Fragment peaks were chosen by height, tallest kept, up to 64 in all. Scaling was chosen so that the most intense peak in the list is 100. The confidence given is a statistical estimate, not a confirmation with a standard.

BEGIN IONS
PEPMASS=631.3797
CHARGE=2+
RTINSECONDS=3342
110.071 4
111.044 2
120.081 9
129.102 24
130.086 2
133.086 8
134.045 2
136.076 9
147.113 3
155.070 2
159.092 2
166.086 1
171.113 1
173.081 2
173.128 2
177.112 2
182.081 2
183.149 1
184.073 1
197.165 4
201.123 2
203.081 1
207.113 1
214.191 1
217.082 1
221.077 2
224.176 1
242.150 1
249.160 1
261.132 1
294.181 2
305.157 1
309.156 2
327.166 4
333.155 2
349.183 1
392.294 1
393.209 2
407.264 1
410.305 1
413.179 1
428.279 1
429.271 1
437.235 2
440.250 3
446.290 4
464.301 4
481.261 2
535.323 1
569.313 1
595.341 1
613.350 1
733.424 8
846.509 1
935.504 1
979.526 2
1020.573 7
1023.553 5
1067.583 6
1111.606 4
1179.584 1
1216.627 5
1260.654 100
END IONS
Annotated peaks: immonium F 120.081 | y1-H2O 129.102 | y1-NH3 130.086 | y1 147.113 | a2 214.191 | b2-H2O 224.176 | y2 294.181 | y3 407.264 | y4 535.323 | y6 733.424 | y7 846.509 | y9 1020.573
Top candidate: KISSLPTQLFK (prob. 90%)
Formula: C59H100N14O16
Error: +0.5 ppm
Explained intensity: 22%
Cleavages seen: 7 of 10
Taxon: Homo sapiens
Neutral mass: 1260.745 Da
Order not shown by the fragments: K1-I2, P6-T7

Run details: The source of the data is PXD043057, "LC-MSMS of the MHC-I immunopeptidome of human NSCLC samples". Derived from Homo sapiens. Conditions of this sample: material: lung tumor tissue; clinical group: non-small cell lung carcinoma; extract: MHC class I immunoprecipitation (W6/32), eluted peptides. No enzymatic digestion preceded the measurement of these peptides. MS/MS acquired on orbitrap.